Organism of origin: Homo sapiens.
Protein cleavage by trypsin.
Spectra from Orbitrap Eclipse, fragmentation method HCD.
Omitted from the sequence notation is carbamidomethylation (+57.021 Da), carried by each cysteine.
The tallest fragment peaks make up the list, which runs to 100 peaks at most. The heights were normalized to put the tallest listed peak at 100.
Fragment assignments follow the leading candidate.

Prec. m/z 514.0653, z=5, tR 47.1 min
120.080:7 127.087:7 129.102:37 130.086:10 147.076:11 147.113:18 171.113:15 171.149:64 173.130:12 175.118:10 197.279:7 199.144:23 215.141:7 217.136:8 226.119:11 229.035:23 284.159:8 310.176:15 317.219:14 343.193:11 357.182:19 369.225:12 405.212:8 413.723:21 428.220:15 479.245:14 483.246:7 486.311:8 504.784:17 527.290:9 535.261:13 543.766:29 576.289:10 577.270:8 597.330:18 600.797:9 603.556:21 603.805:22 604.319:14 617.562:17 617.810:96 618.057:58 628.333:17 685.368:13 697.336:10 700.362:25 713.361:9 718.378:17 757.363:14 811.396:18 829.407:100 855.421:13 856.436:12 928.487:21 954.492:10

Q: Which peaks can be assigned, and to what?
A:
- 147.113: y1
- 317.219: y3
- 604.319: y6
- 718.378: y7
- 855.421: y8
- 428.220: y8^2
- 954.492: y9
- 527.290: y10^2
- 628.333: y12^2
- 576.289: b6
- 713.361: b7
- 357.182: b7^2
- 413.723: b8^2
- 479.245: b9^2
- 543.766: b10^2
- 757.363: b14^2
- 856.436: b16^2
- 129.102: y1-18
- 130.086: y1-17
- 700.362: y7-18
- 405.212: b8-17^2
- 535.261: b10-17^2

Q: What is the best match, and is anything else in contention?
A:
  KSSSSVHLMEPQTTVVHNATDGIK | almost certain

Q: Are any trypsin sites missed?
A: Missed cleavage count: 1; located after K1.

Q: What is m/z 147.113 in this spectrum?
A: It is y1 at m/z 147.113: the last residue (K), charge 1+.